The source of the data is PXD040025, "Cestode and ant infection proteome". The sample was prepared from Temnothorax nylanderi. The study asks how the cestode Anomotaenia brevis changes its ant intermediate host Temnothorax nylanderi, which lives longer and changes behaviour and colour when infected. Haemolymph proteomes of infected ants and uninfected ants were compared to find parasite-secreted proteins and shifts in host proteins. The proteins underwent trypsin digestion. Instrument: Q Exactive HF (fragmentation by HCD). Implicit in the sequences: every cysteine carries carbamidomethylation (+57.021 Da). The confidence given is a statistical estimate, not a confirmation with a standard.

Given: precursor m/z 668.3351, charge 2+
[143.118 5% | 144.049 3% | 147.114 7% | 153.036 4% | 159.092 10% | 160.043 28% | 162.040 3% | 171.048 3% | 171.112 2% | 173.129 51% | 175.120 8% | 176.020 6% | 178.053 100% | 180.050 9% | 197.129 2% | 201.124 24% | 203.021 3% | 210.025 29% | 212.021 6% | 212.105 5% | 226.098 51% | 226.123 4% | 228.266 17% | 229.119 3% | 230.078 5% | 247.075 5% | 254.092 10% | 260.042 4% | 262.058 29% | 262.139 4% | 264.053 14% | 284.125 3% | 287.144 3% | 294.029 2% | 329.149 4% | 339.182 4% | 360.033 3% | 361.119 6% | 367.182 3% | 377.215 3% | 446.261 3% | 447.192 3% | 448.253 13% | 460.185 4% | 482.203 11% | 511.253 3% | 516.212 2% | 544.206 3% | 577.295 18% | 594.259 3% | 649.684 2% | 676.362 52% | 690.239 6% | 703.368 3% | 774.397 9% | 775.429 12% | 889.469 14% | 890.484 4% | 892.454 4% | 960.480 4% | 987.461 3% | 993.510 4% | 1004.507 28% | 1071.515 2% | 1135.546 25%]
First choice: SLMDNVVEATTR (confidence 0.99)
Modified residues: none | Chemical formula: C54H94N16O21S | Calculated monoisotopic mass: 1334.6500 Da | Error: +4.2 ppm | Matched intensity: 37% | Bond coverage: 9 of 11 | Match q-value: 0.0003 | Neutral mass: 1334.656 Da | Order not shown by the fragments: S1-L2
Fragment annotation: a2 at 173.129, y1 at 175.120, b2 at 201.124, int DNV at 329.149, int MDN at 361.119, y3 at 377.215, b4 at 447.192, y4 at 448.253, int MDNV at 460.185, b5-17 at 544.206, y5 at 577.295, y6 at 676.362, y7 at 775.429, y8 at 889.469, y9 at 1004.507, y10 at 1135.546